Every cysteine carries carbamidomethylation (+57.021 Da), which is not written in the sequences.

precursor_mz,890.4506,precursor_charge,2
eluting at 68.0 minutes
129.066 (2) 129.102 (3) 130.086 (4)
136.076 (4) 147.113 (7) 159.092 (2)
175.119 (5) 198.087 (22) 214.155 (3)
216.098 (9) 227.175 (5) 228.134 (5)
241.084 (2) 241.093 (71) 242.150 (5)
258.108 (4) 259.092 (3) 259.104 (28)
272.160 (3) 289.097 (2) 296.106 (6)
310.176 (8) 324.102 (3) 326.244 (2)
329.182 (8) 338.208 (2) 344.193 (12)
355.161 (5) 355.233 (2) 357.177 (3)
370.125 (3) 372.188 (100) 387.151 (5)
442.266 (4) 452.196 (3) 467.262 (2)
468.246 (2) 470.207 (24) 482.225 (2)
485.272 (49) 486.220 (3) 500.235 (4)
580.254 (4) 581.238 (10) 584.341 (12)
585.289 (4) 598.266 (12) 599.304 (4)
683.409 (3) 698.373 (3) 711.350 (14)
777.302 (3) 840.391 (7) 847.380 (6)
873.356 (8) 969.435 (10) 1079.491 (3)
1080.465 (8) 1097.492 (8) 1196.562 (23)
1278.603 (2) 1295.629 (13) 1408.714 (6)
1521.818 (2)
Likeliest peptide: [Carbamyl]-SQLLVVQEELQCYK (99%)
Mods: carbamylation on the N-terminus
Calculated monoisotopic mass: 1778.8873 Da
Precursor error: -0.4 ppm
Matched intensity: 85%
Source protein: RILP-like protein 2 (RILPL2, Q969X0)
Protein positions: 150-163
Species: Homo sapiens
Annotation:
147.113  y1
310.176  y2
470.207  y3
598.266  y4
711.350  y5
840.391  y6
969.435  y7
1097.492  y8
1196.562  y9
1295.629  y10
1408.714  y11
259.104  b2
372.188  b3
485.272  b4
584.341  b5
683.409  b6
129.102  y1-H2O
130.086  y1-NH3
452.196  y3-H2O
580.254  y4-H2O
581.238  y4-NH3
1079.491  y8-H2O
1080.465  y8-NH3
1278.603  y10-NH3
241.093  b2-H2O
355.161  b3-NH3
467.262  b4-H2O
468.246  b4-NH3
344.193  a3
214.155  int. QL-CO
227.175  int. LL
228.134  int. VQ
241.084  int. EE-H2O
242.150  int. QL
258.108  int. QE
259.092  int. EE
289.097  int. QC
296.106  int. CY-CO
324.102  int. CY
326.244  int. LLV
355.233  int. QLL
357.177  int. VQE
387.151  int. QEE
486.220  int. VQEE
500.235  int. QEEL
136.076  immonium Y

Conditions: Species: Homo sapiens. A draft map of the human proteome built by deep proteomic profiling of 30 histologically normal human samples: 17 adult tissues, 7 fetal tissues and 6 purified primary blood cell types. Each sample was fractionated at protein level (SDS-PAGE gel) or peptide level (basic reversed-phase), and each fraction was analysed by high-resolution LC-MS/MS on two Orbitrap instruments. The sample: clinical group: histologically normal; time: adult; material: monocytes; extract: basic reversed-phase peptide fractionation; method: basic reversed-phase fractionation, LTQ Orbitrap Elite; fraction: 09. Digest: trypsin. MS/MS fragmentation: HCD.